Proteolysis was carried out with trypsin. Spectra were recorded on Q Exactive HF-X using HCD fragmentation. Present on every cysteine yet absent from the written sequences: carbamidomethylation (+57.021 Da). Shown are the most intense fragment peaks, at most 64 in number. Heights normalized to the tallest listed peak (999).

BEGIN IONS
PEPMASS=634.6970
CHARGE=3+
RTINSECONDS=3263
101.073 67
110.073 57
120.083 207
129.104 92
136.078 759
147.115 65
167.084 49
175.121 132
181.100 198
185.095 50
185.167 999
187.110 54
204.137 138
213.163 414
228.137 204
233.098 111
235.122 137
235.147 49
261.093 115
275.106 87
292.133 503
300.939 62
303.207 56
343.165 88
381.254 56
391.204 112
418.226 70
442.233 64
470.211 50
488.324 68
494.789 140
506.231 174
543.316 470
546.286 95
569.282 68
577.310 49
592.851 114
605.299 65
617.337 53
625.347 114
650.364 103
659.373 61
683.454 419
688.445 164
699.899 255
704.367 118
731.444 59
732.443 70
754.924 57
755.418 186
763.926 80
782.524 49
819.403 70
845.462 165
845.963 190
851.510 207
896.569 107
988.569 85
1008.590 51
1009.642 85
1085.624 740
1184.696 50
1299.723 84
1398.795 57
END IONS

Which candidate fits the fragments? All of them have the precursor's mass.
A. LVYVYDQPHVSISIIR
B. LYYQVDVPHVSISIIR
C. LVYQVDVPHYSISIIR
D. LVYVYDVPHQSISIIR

(C)
b and y ions with a match: 6 for A, 3 for B, 17 for C and 6 for D.

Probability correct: 99%
Annotated peaks: imm Q (101.073) | imm H (110.073) | imm Y (136.078) | y1 (175.121) | a2 (185.167) | b2 (213.163) | internal QV (228.137) | internal PH (235.122) | internal YQ (292.133) | internal QVD (343.165) | internal VYQ (391.204) | internal QVDV (442.233) | y4 (488.324) | y8++ (494.789) | internal YQVD (506.231) | y9++ (543.316) | y10++ (592.851) | y11++ (650.364) | y6 (688.445) | y12++ (699.899) | y13-H2O++ (754.924) | y13-NH3++ (755.418) | y13++ (763.926) | y14++ (845.462) | y14++ isotope (845.963) | y7 (851.510) | y8 (988.569) | y9 (1085.624) | y10 (1184.696) | y11 (1299.723) | y12 (1398.795)
Likely interfering peptide: IDVHFSSVAECLQWGR/3 at m/z 635.32, with y3 (418.226) | y4 (546.286) | y5 (659.373) | y6 (819.403)